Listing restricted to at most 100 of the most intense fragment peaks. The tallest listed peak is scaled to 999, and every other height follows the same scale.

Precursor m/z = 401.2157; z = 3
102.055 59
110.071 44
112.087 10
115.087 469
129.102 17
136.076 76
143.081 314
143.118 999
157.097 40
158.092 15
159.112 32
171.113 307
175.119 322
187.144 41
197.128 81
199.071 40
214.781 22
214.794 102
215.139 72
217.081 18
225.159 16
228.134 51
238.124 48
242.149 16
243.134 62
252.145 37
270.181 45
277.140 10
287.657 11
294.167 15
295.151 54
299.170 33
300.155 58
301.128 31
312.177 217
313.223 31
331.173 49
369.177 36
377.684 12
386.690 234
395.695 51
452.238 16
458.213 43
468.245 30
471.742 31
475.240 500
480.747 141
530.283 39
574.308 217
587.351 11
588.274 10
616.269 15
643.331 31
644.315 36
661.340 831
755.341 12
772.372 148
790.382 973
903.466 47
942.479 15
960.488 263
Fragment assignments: no ion series assigned
Peptide candidates: unknown

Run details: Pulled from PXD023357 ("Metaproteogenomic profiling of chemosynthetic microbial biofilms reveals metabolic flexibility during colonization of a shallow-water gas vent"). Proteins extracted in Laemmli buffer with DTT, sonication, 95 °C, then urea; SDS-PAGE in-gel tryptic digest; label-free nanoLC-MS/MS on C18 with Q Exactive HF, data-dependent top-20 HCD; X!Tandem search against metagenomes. Sample details: organism: microbial mat metagenome (Epsilon- and Gammaproteobacteria); material: filamentous microbial biofilm; setting: shallow-water marine gas vent, about 3 m depth; extract: total protein, Laemmli buffer and urea, in-gel trypsin digest; method: label-free nanoLC-MS/MS, C18, Q Exactive HF, data-dependent acquisition. enzyme=trypsin.